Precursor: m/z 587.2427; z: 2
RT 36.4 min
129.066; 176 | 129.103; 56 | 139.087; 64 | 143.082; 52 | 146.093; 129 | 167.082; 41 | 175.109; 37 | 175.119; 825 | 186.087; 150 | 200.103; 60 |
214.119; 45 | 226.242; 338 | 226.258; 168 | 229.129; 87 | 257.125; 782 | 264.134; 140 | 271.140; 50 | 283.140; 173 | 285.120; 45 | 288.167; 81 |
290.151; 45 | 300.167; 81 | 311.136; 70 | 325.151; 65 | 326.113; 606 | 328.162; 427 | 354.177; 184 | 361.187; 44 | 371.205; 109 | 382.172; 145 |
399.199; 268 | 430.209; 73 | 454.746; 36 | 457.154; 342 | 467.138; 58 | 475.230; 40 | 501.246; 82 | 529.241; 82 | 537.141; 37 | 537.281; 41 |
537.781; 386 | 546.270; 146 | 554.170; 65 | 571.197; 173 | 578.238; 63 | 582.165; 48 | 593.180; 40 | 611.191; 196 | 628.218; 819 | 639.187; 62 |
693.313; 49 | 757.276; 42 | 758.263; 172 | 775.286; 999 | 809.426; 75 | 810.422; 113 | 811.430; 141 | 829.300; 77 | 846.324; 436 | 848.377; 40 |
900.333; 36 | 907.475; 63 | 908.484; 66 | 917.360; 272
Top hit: AGQAAFGNMC[+47.9847]R
Assignment confidence: 0.90
Could also be: none in contention
PTMs: trioxidation on C10
Formula: C45H72N16O17S2
Theoretical neutral mass: 1172.4703 Da
Mass error: +0.5 ppm
Bond coverage: 9 of 10
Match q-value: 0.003
Stretches of unproven order: A1-G2
Annotation: {"y1": 175.119, "y2": 326.113, "y3": 457.154, "y4": 571.197, "y5": 628.218, "y6": 775.286, "y7": 846.324, "y8": 917.360, "b2": 129.066, "b3": 257.125, "b4": 328.162, "b5": 399.199, "b6": 546.270, "b9": 848.377, "y4-NH3": 554.170, "y5-NH3": 611.191, "y6-NH3": 758.263, "y7-NH3": 829.300, "y8-NH3": 900.333, "b4-NH3": 311.136, "b5-NH3": 382.172, "b6-NH3": 529.241, "a3": 229.129, "a4": 300.167, "a5": 371.205, "p-H2O++": 578.238, "AA internal": 143.082, "GQ internal": 186.087, "QA internal": 200.103, "QAA internal": 271.140, "AAF internal": 290.151}

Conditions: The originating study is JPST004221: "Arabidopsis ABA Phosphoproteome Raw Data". The biological material was derived from Arabidopsis thaliana. Cleavage enzyme: trypsin. Instrument = Q Exactive; fragmentation = HCD.